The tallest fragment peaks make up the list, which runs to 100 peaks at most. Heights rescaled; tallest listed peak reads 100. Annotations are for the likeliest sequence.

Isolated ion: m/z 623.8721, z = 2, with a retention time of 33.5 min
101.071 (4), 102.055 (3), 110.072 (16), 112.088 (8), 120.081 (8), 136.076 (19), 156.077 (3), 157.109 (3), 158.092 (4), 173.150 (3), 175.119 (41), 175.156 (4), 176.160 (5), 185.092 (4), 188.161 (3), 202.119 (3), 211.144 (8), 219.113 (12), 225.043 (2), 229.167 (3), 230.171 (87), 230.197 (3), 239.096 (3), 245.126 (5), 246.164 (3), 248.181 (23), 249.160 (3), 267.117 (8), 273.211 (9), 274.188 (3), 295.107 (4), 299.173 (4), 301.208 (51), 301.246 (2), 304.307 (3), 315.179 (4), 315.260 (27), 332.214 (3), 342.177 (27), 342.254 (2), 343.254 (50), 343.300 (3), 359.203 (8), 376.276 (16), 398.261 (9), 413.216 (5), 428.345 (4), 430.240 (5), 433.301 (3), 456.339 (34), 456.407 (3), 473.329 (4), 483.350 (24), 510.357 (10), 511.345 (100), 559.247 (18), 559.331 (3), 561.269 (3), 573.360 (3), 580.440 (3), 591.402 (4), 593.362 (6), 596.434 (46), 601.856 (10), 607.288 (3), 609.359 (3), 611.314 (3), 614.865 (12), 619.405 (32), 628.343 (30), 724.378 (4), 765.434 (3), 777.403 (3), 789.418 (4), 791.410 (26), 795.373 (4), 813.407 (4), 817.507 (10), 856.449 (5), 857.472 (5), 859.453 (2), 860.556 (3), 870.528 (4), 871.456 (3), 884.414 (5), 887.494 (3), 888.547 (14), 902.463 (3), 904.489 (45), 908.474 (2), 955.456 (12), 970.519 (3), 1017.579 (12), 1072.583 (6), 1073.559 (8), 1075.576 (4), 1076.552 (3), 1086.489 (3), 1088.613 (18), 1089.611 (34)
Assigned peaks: y1 (175.119), y3 (359.203), y4 (430.240), y6 (628.343), y7 (791.410), y8 (904.489), b1 (343.254), b2 (456.339), b3 (619.405), b5 (817.507), b6 (888.547), y1-18 (157.109), y1-17 (158.092), y2-17 (245.126), y3-17 (342.177), y4-17 (413.216), y6-17 (611.314), b6-18 (870.528), a1 (315.260), a2 (428.345), a3 (591.402), precursor-18^2+ (614.865), immonium R-17 (112.088), immonium Y (136.076), cleaved tag (230.171)
Putative peptide: (+229.16)-IIYPTAPSR, 99%
Modified residues: a TMT 6/10/11-plex tag on the N-terminus
Chemical formula: C55[13C]4H96N13[15N]O15
Theoretical neutral mass: 1245.7284 Da
Share of listed intensity explained: 44%
Protein match: palmitoyl-protein hydrolase (Lyplal1, D3ZFS7)
Location: 57-65
Species: Rattus norvegicus
Residues whose order the peaks leave open: P4-T5, P7-S8

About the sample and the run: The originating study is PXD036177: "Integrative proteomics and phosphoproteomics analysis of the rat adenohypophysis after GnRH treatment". Sample from Rattus norvegicus. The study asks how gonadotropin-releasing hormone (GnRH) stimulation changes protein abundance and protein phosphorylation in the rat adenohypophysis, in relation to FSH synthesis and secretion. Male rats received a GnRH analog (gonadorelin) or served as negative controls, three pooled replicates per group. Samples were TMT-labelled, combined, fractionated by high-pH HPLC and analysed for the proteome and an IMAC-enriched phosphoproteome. Recorded for this sample: material: adenohypophysis; multiplexed conditions: negative control and GnRH (gonadorelin) treated. Digested with trypsin. The instrument in this experiment was Q Exactive HF; ions were fragmented by HCD.